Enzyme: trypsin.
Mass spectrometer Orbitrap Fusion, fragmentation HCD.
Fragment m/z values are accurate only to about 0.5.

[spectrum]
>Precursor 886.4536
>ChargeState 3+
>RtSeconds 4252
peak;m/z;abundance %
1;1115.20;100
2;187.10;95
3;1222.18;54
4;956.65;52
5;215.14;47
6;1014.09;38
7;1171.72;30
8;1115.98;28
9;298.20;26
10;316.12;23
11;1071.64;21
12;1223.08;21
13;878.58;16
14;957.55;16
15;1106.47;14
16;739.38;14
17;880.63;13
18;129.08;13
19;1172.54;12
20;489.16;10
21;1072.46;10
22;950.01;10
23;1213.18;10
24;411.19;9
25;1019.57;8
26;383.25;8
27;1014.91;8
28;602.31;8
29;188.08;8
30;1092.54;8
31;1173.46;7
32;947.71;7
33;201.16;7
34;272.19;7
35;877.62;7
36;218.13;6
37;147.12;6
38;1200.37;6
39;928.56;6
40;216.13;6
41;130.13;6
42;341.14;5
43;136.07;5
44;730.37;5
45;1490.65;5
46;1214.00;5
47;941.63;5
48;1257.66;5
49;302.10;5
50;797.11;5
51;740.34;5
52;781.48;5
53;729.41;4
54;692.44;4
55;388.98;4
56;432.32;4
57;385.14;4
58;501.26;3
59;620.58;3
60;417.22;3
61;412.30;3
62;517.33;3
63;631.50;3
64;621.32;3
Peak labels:
  147.12 y1
  218.13 y2
  432.32 y4
  489.16 y5
  602.31 y6
  739.38 y7
  878.58 y16^2
  956.65 y18^2
  1014.09 y19^2
  1071.64 y20^2
  1115.20 y21^2
  1171.72 y22^2
  781.48 y22^3
  1222.18 y23^2
  215.14 b2
  316.12 b3
  129.08 y1-H2O
  201.16 y2-NH3
  1213.18 y23-H2O^2
  298.20 b3-H2O
  411.19 b4-H2O
  729.41 b7-NH3
  1019.57 b19-H2O^2
  187.10 a2
  1106.47 y21-NH3^2 or y21-H2O^2
  880.63 prec-H2O^3
  412.30 b4-H2O 13C
  740.34 y7 13C
Likeliest peptide: TLTISDN[+0.9840]GVGMTRDEVIDHLGTIAK - strong, 90%
Modified residues: deamidation on N7
Chemical formula: C112H189N31O41S
Precursor mass error: +0.4 ppm
Intensity explained: 72%
Bond coverage: 13 of 24
Order not shown by the fragments: T1-L2, G8-V9, G10-D18, T22-I23